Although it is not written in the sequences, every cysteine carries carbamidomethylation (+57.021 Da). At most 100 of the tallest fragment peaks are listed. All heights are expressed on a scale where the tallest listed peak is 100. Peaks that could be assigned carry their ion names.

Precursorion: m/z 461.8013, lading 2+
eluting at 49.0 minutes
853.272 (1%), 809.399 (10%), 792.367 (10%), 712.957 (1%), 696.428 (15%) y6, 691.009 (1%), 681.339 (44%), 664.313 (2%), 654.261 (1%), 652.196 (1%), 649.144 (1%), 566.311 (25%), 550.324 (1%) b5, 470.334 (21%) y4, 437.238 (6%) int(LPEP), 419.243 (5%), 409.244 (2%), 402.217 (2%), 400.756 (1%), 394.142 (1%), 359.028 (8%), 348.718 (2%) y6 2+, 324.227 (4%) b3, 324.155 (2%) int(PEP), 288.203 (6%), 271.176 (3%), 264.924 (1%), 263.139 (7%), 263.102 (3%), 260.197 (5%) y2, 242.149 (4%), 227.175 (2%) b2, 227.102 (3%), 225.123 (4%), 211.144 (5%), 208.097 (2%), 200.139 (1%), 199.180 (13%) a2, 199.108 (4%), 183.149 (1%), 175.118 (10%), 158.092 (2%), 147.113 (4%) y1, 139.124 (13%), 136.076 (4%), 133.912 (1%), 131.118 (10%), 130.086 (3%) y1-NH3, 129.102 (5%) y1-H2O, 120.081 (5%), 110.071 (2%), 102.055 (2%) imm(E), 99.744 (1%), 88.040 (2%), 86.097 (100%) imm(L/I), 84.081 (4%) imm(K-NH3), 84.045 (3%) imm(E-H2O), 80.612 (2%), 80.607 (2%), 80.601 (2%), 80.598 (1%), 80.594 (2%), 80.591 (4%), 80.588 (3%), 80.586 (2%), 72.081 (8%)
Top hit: LLPEPIIK
Reliability: high
Modified residues: none
Calculated mass: 921.5899 Da
Precursor mass error: -2.0 ppm
Explained intensity: 45%
Bond coverage: 6 of 7
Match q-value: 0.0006
Observed mass: 921.588 Da
Residues the ladder does not order: none
Likely also present: LQDFMLR [z=2] - y1 (175.12), b2 (242.15), y2 (288.20), y3 (419.24), y4 (566.31), y5 (681.34), y6 (809.40)

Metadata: Derived from Schistosoma mansoni. The sample: material: esophageal fragment of adult worm; time: adult, 45 days after mouse infection. Digestion protease: trypsin. Note that the instrument was Q Exactive HF.